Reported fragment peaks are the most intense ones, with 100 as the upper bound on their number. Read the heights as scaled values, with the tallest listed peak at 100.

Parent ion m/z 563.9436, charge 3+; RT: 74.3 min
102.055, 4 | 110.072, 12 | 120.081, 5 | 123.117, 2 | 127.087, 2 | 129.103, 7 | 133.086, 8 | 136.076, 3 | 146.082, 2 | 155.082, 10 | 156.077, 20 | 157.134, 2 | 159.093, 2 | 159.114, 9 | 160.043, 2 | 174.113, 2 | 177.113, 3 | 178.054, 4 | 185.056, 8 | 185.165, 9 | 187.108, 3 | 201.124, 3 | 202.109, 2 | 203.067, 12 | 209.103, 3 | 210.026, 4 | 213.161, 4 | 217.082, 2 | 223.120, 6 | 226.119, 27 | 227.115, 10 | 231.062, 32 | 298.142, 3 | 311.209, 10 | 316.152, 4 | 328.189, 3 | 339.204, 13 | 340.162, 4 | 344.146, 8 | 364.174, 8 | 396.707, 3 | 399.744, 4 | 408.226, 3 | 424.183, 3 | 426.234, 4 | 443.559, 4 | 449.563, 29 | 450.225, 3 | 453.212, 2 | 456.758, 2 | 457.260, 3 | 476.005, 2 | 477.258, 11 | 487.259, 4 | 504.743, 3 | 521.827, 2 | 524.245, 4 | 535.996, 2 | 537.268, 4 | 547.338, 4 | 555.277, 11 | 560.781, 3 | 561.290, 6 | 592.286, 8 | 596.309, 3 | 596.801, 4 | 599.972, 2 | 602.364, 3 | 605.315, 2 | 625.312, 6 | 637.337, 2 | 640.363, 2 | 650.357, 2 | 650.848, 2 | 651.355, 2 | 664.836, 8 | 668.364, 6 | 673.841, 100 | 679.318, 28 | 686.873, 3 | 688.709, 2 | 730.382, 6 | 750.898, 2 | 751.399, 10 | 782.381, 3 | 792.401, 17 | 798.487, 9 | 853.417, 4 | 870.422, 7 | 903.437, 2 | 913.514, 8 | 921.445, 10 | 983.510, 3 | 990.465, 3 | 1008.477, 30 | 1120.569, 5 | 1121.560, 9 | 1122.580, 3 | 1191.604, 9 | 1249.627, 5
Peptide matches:
#1 DDLPGALSELSDLHAH (confidence 99%)
Molecular formula: C72H112N20O27
Theoretical neutral mass: 1688.8006 Da
Bonds covered: 14 of 15
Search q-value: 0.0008
Stretches of unproven order: none
Fragment matches:
156.077,y1+
227.115,y2+
364.174,y3+
477.258,y4+
592.286,y5+
679.318,y6+
340.162,y6++
792.401,y7+
396.707,y7++
921.445,y8+
1008.477,y9+
504.743,y9++
1121.560,y10+
561.290,y10++
596.801,y11++
1249.627,y12+
625.312,y12++
673.841,y13++
449.563,y13+++
730.382,y14++
487.259,y14+++
231.062,b2+
344.146,b3+
209.103,y2-H2O+
903.437,y8-H2O+
990.465,y9-H2O+
664.836,y13-H2O++
203.067,a2+
316.152,a3+
127.087,internal PG-CO
155.082,internal PG
201.124,internal LS
217.082,internal SE
226.119,internal PGA
339.204,internal LPGA
426.234,internal PGALS
453.212,internal SDLH
555.277,internal PGALSE
102.055,imm(E)
110.072,imm(H)

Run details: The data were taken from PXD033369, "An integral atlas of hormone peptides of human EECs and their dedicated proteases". The sample is from Homo sapiens. Recorded for this sample: genotype: wild type. Note that the peptides were measured with no protease digestion. Acquisition was done on Orbitrap Exploris 480.